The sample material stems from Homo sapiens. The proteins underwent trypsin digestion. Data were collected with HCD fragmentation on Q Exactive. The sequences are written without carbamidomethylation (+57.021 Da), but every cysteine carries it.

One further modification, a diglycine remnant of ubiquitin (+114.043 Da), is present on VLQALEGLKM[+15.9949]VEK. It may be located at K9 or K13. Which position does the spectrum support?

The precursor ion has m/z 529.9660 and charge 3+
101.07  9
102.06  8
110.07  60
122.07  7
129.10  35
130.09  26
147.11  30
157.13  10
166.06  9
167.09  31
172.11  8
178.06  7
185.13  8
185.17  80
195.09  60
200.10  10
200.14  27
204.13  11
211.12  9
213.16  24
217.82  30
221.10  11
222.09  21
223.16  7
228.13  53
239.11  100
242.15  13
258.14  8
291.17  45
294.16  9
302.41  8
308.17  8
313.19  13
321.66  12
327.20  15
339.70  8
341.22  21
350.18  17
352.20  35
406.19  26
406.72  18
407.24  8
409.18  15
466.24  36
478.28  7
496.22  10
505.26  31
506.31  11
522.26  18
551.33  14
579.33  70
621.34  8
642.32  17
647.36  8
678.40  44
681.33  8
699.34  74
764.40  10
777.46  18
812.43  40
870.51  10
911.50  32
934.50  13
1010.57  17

Compatible with y1 at 147.11 and y4 at 522.26: K9. Not compatible: K13. The answer is K9, corresponding to VLQALEGLK[+114.0429]M[+15.9949]VEK.

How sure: 99%
Assigned peaks: 101.07 = imm. Q, 102.06 = imm. E, 129.10 = y1-H2O, 130.09 = y1-NH3, 147.11 = y1, 185.17 = a2, 213.16 = b2, 258.14 = y2-H2O, 341.22 = b3, 522.26 = y4, 764.40 = y5, 870.51 = y7-CH4SO, 934.50 = y7